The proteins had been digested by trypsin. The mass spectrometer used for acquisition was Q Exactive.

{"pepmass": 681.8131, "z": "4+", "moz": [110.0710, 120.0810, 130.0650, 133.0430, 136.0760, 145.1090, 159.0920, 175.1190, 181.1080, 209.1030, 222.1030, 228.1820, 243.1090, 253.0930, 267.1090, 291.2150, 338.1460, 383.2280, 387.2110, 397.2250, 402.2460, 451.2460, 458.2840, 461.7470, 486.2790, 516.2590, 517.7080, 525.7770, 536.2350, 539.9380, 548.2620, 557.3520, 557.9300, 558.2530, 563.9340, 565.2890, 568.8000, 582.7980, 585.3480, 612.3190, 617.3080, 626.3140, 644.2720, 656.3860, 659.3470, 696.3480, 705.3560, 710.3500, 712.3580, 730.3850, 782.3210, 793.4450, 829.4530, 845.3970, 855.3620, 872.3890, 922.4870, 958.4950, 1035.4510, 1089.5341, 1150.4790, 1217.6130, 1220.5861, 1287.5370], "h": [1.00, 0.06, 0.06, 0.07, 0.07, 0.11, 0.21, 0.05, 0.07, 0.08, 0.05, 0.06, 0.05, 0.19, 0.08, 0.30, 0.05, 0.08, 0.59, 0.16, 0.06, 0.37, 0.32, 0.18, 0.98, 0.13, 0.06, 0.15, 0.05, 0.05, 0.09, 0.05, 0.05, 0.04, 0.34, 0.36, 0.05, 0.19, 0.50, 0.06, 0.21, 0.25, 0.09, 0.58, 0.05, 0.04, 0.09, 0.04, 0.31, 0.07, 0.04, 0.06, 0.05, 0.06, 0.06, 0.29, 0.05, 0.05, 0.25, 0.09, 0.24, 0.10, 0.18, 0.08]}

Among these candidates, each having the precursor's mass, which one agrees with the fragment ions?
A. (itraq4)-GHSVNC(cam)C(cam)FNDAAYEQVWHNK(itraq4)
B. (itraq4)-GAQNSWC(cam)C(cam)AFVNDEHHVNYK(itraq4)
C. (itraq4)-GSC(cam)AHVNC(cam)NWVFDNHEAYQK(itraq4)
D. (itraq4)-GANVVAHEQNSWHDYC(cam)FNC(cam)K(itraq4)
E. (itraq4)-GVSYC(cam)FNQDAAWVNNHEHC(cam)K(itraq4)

The answer is D, (itraq4)-GANVVAHEQNSWHDYC(cam)FNC(cam)K(itraq4). Number of matched b and y ions: 1 for A, 1 for B, 1 for C, 22 for D and 2 for E.

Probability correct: 0.99
Identified fragments: 291.2150 y1, 451.2460 y2, 565.2890 y3, 712.3580 y4, 872.3890 y5, 1035.4510 y6, 1150.4790 y7, 1287.5370 y8, 644.2720 y8++, 387.2110 b3, 486.2790 b4, 585.3480 b5, 656.3860 b6, 793.4450 b7, 397.2250 b7++, 922.4870 b8, 461.7470 b8++, 525.7770 b9++, 582.7980 b10++, 626.3140 b11++, 845.3970 b14++, 563.9340 b14+++, 548.2620 y3-NH3, 855.3620 y5-NH3, 617.3080 b11-H2O++, 710.3500 b12-H2O++, 458.2840 a4, 557.3520 a5, 181.1080 internal-AH-CO, 209.1030 internal-AH, 243.1090 internal-QN, 253.0930 internal-HD, 267.1090 internal-HE, 338.1460 internal-AHE, 110.0710 imm H, 120.0810 imm F, 133.0430 imm C(cam), 136.0760 imm Y, 159.0920 imm W, 145.1090 cleaved tag